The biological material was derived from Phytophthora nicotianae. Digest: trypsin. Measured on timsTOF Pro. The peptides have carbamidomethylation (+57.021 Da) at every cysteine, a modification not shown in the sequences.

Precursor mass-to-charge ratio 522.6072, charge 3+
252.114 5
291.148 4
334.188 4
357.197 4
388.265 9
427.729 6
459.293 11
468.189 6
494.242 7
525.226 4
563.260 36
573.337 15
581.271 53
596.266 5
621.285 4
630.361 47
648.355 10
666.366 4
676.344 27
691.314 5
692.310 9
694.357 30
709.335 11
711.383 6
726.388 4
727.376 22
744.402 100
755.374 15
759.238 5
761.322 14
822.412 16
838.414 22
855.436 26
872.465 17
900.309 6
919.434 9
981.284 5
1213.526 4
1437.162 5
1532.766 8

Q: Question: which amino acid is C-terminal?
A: Lysine, K.

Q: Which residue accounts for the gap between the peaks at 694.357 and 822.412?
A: That is a gap of 128.055, so it matches glutamine (Q) (residue mass 128.059).

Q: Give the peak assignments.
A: y4 388.27, y5 +A 459.29, y6 +N 573.34, y7 +G 630.36, y8 +N 744.40, y9 +Q 872.47, y14++ 726.39, b3 +GGH 252.11, b5 +EL 494.24, b6 +S 581.27, b7 +L 694.36, b8 +Q 822.41, y8-NH3 727.38, y9-NH3 855.44, b6-H2O 563.26, b7-H2O 676.34, b9-NH3 919.43

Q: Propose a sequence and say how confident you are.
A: GGHELSLQNGNAGAIK (0.99)

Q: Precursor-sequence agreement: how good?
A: The theoretical m/z is 522.6059, which gives an error of +2.6 ppm.